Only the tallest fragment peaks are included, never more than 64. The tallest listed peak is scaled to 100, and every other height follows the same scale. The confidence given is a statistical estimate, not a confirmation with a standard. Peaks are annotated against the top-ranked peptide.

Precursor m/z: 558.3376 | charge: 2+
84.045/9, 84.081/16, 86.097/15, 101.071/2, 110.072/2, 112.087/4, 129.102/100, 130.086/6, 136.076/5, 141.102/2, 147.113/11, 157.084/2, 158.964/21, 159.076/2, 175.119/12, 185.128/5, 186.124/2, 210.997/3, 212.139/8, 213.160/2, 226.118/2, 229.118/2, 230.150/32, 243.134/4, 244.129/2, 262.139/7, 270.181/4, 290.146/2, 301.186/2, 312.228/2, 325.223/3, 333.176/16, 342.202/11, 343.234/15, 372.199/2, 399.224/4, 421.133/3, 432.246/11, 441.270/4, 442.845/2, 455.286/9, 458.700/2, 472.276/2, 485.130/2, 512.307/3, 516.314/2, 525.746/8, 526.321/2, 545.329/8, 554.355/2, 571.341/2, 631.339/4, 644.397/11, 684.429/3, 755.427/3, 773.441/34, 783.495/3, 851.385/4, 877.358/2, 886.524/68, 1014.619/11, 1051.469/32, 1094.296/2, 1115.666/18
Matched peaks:
| m/z | ion |
|---|---|
| 147.113 | y1+ |
| 262.139 | y2+ |
| 333.176 | y3+ |
| 432.246 | y4+ |
| 545.329 | y5+ |
| 644.397 | y6+ |
| 773.441 | y7+ |
| 886.524 | y8+ |
| 1014.619 | y9+ |
| 230.150 | b2+ |
| 343.234 | b3+ |
| 472.276 | b4+ |
| 571.341 | b5+ |
| 684.429 | b6+ |
| 783.495 | b7+ |
| 129.102 | y1-H2O+ |
| 130.086 | y1-NH3+ |
| 244.129 | y2-H2O+ |
| 755.427 | y7-H2O+ |
| 212.139 | b2-H2O+ |
| 325.223 | b3-H2O+ |
| 1115.666 | parent+ |
| 213.160 | int(VL) |
| 229.118 | int(EV) |
| 243.134 | int(IE) |
| 312.228 | int(VLV) |
| 342.202 | int(IEV) |
| 399.224 | int(LVAD) |
| 441.270 | int(EVLV) |
| 455.286 | int(IEVL) |
| 84.045 | immonium E-H2O |
| 84.081 | immonium K-NH3 |
| 86.097 | immonium L/I |
Ranked matches:
  TKIEVLVADK (confidence 99%)
Explained intensity: 76%
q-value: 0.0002
Measured neutral mass: 1114.661 Da
Order taken from the database: none

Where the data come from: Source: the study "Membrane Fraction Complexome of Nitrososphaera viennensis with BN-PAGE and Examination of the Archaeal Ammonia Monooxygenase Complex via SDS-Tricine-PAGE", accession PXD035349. Taxonomy: Nitrososphaera viennensis EN76. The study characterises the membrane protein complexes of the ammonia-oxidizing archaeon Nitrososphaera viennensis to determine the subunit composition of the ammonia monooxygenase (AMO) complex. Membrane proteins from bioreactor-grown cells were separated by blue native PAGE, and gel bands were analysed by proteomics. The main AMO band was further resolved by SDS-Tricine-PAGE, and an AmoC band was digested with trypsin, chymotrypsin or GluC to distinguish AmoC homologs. Conditions of this sample: strain: EN76; material: membrane fraction; medium: freshwater medium with ammonium chloride and pyruvate; setting: continuous bioreactor culture; extract: n-dodecyl-beta-D-maltoside solubilised membrane proteins, gel bands. enzyme=trypsin. Acquisition instrument: Q Exactive HF. Fragments with a clear isotope pattern were recalculated as singly charged ions.